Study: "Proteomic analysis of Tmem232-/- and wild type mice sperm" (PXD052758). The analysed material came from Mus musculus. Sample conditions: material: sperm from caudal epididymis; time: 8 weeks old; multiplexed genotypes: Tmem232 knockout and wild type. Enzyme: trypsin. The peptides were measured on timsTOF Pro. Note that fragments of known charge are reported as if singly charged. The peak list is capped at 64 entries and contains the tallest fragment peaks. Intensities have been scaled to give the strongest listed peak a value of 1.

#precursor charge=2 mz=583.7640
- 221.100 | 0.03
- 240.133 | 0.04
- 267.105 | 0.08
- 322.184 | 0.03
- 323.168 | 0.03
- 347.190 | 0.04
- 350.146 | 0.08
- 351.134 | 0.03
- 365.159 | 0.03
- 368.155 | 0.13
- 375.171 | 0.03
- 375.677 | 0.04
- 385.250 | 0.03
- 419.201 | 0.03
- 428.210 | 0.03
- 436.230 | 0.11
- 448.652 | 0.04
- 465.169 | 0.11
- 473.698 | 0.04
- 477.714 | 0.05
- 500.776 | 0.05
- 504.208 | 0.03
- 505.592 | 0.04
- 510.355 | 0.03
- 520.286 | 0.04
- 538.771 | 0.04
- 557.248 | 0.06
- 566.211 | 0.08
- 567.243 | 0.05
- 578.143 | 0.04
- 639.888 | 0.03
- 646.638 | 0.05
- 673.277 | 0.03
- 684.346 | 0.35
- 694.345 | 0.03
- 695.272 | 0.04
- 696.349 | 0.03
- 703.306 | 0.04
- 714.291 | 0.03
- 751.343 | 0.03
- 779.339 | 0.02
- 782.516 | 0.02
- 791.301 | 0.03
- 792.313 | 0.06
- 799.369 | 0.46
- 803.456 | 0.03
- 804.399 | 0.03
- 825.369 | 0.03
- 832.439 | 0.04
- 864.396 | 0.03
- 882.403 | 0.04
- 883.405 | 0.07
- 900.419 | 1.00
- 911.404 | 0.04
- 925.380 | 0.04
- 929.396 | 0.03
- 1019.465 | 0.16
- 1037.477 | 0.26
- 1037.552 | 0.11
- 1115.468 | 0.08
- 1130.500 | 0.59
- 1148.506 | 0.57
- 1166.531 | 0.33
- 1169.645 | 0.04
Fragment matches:
b2 267.105
y2 322.184
b3-H2O 350.146
b3 368.155
y3-NH3 419.201
y3 436.230
b4-H2O 465.169
b5-H2O 566.211
y5 684.346
y6 799.369
y7-H2O 882.403
y7 900.419
y8-H2O 1019.465
y8 1037.477
Top hit: EHTDTFNFR
Probability: 99%
Mods: none
Monoisotopic mass: 1165.5152 Da
Precursor error: -1.5 ppm
Matched intensity: 47%
Bond coverage: 6 of 8
Protein's organism: Mus musculus
Residues whose order the peaks leave open: T5-F6, F8-R9